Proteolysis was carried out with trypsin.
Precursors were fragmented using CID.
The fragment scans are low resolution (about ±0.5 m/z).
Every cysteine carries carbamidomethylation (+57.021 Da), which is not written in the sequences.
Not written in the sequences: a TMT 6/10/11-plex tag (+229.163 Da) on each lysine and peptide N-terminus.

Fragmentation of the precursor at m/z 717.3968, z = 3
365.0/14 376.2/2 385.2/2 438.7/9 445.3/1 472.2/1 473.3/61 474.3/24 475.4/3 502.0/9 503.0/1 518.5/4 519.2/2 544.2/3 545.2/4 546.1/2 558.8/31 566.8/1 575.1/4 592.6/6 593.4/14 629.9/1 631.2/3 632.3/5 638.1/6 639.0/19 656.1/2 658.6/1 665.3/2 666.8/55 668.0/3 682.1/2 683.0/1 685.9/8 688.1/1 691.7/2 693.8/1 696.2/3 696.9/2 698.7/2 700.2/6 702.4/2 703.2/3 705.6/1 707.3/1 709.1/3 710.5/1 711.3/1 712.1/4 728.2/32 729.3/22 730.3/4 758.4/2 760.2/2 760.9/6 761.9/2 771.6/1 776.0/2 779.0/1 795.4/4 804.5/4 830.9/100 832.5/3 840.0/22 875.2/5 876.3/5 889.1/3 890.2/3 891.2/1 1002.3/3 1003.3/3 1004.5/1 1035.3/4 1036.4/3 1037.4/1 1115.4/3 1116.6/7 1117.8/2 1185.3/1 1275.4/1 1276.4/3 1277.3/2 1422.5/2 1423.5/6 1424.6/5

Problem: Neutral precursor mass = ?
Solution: Evaluating 3 × (m/z − 1.00728) gives 2149.169 Da.

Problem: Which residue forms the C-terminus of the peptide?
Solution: Lysine, symbol K.

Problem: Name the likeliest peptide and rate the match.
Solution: DNMSVILICFPSAPK (prob. 0.99)

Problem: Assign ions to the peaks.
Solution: 365.0 -> y5++ | 376.2 -> y1 | 438.7 -> y6++ | 473.3 -> y2 | 474.3 -> y2 iso1 | 502.0 -> b7++ | 544.2 -> y3 | 558.8 -> b8++ | 728.2 -> y5 | 875.2 -> y6 | 1002.3 -> b7 | 1035.3 -> y7 | 1036.4 -> y7 iso1 | 1115.4 -> b8 | 1422.5 -> b10

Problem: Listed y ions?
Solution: y1, y2, y3, y5, y6 and y7.

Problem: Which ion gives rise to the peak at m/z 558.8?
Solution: Identity of m/z 558.8: b8++ - the first 8 residues (DNMSVILI), charge 2+.

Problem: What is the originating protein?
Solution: Protein phosphatase 1A (Ppm1a, P49443), residues 282 to 296.